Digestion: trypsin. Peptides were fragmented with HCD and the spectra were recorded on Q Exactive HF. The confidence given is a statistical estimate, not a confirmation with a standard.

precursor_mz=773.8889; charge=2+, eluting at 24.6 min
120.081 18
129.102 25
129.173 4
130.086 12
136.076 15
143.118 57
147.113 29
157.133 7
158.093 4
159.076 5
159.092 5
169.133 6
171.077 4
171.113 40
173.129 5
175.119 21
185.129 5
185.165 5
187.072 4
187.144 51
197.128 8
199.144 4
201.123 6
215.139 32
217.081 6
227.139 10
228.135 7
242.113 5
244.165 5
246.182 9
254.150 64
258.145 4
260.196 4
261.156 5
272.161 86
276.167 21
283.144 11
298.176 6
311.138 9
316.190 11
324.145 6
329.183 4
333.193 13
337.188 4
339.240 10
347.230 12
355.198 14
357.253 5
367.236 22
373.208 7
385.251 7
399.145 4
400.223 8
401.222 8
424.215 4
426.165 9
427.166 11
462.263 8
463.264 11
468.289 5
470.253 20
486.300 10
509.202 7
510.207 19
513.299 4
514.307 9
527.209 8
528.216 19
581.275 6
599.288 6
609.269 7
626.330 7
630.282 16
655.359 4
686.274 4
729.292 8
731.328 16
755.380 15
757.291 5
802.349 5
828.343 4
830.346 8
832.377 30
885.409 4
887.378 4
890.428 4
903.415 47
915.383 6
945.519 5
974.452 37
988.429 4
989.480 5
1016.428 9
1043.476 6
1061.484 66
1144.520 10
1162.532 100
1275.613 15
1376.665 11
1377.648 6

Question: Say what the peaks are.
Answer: {"y1": 147.11, "y2": 333.19, "y3": 470.25, "y4": 630.28, "y5": 731.33, "y6": 832.38, "y7": 903.42, "y8": 974.45, "y9": 1061.48, "y10": 1162.53, "y11": 1275.61, "y12": 1376.67, "b2": 171.11, "b3": 272.16, "y1-H2O": 129.10, "y1-NH3": 130.09, "y7-H2O": 885.41, "y9-H2O": 1043.48, "y10-H2O": 1144.52, "b3-H2O": 254.15, "b4-H2O": 367.24, "a2": 143.12, "a3": 244.17, "int. SA": 159.08, "int. IT-CO": 187.14, "int. IT-H2O": 197.13, "int. IT": 215.14, "int. TIT-H2O": 298.18, "int. TIT": 316.19, "int. HW": 324.15, "int. ITSA": 373.21, "int. TC[Carbamidomethyl]H": 399.15, "W immonium": 159.09}

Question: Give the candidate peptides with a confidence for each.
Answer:
1. GITITSAATTC[Carbamidomethyl]HWK [0.99]